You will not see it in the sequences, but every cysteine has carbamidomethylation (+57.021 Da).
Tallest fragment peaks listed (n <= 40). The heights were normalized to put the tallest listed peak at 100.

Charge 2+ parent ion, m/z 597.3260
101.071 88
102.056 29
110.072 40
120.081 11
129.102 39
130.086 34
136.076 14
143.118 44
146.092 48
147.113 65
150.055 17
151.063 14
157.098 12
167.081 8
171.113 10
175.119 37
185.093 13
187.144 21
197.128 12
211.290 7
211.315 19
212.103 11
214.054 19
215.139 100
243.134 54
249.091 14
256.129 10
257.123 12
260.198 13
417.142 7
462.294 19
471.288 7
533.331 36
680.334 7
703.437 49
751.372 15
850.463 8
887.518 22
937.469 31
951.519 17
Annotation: 147.113 is y1+ +K | 260.198 is y2+ +I | 462.294 is y4+ +TT | 533.331 is y5+ +A | 703.437 is y7+ +GI | 951.519 is y9+ +TM(ox) | 243.134 is b2+ +LE | 129.102 is y1-H2O+ | 130.086 is y1-NH3+ | 887.518 is y9-CH4SO+ | 215.139 is a2+ | 102.056 is imm. E
Ranking:
1) LETM(ox)GIATTIK: secure
Modified residues: oxidation on M4 | Calculated mass: 1192.6373 Da | Backbone bonds with an ion: 6 of 10 | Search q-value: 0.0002 | From protein: DNA-directed RNA polymerase subunit beta' (rpoC, Q0K607) | Position in protein: 386-396 | Neutral mass: 1192.637 Da | Residues whose order the peaks leave open: L1-E2, T3-M4, G5-I6

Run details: Sample from Cupriavidus necator H16. Sample details: strain: Re2058/pCB113 (derived from H16); material: promoter pull-down eluate from crude protein extract; medium: mineral salts medium with canola oil and urea; treatment: promoter DNA pull-down. The sample was digested using trypsin. Measurements were performed with Q Exactive HF as the instrument. The peak lists were processed by MaxQuant, which moves fragments of known charge to their 1+ m/z.